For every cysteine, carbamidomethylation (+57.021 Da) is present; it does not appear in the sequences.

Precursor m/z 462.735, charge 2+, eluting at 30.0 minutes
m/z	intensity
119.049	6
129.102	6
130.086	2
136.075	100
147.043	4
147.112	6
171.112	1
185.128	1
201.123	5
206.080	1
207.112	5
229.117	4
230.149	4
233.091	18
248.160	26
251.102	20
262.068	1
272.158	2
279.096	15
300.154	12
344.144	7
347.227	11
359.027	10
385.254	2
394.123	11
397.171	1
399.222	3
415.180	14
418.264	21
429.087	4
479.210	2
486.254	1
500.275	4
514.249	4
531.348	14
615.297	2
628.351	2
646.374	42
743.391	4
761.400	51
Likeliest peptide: YN(deam)DIAVTK
Posterior probability: 99%
Modifications: deamidation on N2
Formula: C41H65N9O15
Monoisotopic mass: 923.4600 Da
Explained intensity: 85%
Source protein: Ubiquitin carboxyl-terminal hydrolase 25 (USP25, Q9UHP3)
Position in protein: 623-630
Measured neutral mass: 923.455 Da
Residues whose order the peaks leave open: none
Peak annotations:
  129.10 y1-H2O
  130.09 y1-NH3
  136.08 imm(Y)
  147.11 y1
  171.11 AV internal
  185.13 IA internal
  201.12 y4-NH3(2+)
  229.12 DI internal
  230.15 y2-H2O
  248.16 y2
  251.10 a2
  262.07 b2-NH3
  272.16 AVT internal
  279.10 b2
  300.15 DIA internal
  344.14 N(deam)DI internal
  347.23 y3
  394.12 b3
  399.22 DIAV internal
  415.18 N(deam)DIA internal
  418.26 y4
  531.35 y5
  646.37 y6
  743.39 y7-H2O
  761.40 y7

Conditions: Sample from Homo sapiens. Proteolytic enzyme: trypsin. Spectra were acquired by HCD fragmentation.